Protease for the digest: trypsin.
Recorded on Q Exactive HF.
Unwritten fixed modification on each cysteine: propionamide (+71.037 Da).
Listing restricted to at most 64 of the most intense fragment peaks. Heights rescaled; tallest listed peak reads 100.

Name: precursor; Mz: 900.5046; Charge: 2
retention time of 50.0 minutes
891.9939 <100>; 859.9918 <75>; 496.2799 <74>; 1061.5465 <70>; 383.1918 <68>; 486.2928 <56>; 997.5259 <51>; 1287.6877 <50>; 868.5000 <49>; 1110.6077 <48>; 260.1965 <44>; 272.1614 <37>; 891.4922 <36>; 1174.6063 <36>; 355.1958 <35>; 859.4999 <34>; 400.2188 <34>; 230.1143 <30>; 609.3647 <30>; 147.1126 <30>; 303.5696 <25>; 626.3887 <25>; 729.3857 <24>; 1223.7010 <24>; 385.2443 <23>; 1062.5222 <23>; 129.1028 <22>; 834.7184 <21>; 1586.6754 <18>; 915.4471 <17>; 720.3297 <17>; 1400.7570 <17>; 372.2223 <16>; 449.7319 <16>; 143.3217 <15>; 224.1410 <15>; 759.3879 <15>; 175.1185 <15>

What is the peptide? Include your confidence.
* QTGLLLLGM[+15.9949]KENPELK, 99%

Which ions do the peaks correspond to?
p-NH3++ 891.9939, b(5)-NH3 496.2799, y(9) 1061.5465, b(4)-NH3 383.1918, y(4) 486.2928, y(9)-CH4SO 997.5259, y(11) 1287.6877, p-CH4SO++ 868.5000, y(10)-CH4SO 1110.6077, y(2) 260.1965, internal-TGL 272.1614, p-H2O++ 891.4922, y(10) 1174.6063, b(4) 400.2188, b(2) 230.1143, b(6)-NH3 609.3647, y(1) 147.1126, b(6) 626.3887, y(6) 729.3857, y(11)-CH4SO 1223.7010, internal-TGLL 385.2443, y(1)-H2O 129.1028, y(12) 1400.7570, a(4) 372.2223

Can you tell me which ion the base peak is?
Ion p-NH3++ is the peak at m/z 891.9939: the whole peptide after loss of ammonia.

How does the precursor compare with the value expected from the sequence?
Using the theoretical m/z of 900.5004, one obtains an error of +4.7 ppm.

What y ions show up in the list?
y1, y2, y4, y6, y9, y10, y11 and y12.

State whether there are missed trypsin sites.
Missed cleavage count: 1; located after K10.